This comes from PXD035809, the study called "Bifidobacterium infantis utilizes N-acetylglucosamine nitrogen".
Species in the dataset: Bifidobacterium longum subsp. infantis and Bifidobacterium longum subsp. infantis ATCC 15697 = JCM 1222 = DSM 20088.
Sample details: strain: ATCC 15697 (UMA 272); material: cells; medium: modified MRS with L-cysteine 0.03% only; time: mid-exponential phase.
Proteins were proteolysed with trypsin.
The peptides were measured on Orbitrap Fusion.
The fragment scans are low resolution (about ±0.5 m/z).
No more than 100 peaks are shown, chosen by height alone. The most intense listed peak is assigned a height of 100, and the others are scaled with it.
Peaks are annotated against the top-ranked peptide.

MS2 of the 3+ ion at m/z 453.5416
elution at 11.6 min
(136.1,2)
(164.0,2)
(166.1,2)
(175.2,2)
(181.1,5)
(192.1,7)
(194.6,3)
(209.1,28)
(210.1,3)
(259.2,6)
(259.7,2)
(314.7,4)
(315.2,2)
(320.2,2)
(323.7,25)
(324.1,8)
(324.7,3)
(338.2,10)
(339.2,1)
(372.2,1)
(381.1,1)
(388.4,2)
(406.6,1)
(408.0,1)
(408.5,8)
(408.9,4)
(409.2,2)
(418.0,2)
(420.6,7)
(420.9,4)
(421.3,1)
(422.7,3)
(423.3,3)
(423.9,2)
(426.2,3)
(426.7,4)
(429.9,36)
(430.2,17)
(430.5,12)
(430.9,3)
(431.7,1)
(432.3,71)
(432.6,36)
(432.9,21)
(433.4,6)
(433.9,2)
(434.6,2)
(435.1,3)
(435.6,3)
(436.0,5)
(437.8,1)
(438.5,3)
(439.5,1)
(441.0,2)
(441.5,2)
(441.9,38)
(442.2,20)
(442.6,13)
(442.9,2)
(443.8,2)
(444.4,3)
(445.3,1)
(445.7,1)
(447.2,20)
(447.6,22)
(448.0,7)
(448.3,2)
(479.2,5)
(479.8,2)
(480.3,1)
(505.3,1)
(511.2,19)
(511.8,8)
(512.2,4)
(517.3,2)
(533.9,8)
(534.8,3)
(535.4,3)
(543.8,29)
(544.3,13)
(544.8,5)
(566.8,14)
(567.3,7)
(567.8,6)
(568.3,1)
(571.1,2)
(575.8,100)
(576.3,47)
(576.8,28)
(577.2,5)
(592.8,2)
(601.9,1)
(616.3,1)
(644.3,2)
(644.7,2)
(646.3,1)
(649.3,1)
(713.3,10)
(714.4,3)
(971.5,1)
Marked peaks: 323.7 is y5++ | 511.2 is y8++ +IM(ox)D | 575.8 is y9++ +E | 644.3 is y10++ +H | 429.9 is y10+++ | 209.1 is b2 +AH | 338.2 is b3 +E | 713.3 is b6 +IM(ox)D | 592.8 is b10++ | 566.8 is y9-H2O++ | 181.1 is a2 | 447.6 is precursor-H2O+++ | 714.4 is b6 iso1
Rank 1: AHEIM(ox)DEEGRR
Confidence in the match: 99%
PTMs: oxidation on M5
Molecular formula: C53H87N19O21S
Calculated mass: 1357.6045 Da
Precursor mass error: -1.1 ppm
Share of listed intensity explained: 32%
Cleavages seen: 5 of 10
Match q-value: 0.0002
Measured neutral mass: 1357.603 Da